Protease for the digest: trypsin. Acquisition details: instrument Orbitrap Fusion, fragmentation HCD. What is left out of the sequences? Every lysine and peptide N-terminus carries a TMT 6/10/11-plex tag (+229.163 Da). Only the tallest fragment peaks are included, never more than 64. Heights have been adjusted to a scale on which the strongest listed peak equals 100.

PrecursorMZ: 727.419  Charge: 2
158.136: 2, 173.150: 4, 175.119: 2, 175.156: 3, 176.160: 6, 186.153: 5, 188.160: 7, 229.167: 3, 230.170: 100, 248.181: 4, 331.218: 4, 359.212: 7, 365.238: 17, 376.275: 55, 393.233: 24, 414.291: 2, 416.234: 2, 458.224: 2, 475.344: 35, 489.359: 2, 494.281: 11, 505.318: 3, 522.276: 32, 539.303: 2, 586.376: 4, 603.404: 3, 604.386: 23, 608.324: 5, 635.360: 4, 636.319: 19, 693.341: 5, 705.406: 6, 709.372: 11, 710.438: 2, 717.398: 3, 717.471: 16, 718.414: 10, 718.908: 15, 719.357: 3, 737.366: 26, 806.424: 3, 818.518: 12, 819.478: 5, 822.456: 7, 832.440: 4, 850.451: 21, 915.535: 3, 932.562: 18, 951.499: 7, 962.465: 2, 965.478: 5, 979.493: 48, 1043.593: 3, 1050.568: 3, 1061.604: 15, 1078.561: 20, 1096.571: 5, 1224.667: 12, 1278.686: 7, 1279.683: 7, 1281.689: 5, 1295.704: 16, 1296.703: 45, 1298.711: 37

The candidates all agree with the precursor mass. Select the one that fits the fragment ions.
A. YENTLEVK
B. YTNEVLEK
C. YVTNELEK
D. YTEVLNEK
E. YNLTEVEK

A - YENTLEVK. The number of matched b and y ions is 14 for A, 9 for B, 5 for C, 6 for D and 7 for E.

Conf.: 0.99
Fragment matches: 230.170 is cleaved tag, 365.238 is a1+, 376.275 is y1+, 393.233 is b1+, 458.224 is int ENTL, 475.344 is y2+, 494.281 is a2+, 522.276 is b2+, 586.376 is y3-H2O+, 604.386 is y3+, 608.324 is a3+, 636.319 is b3+, 709.372 is a4+, 717.471 is y4+, 718.414 is p-H2O++, 718.908 is p-NH3++, 719.357 is b4-H2O+, 737.366 is b4+, 818.518 is y5+, 822.456 is a5+, 832.440 is b5-H2O+, 850.451 is b5+, 915.535 is y6-NH3+, 932.562 is y6+, 951.499 is a6+, 962.465 is b6-NH3+, 979.493 is b6+, 1043.593 is y7-H2O+, 1050.568 is a7+, 1061.604 is y7+, 1078.561 is b7+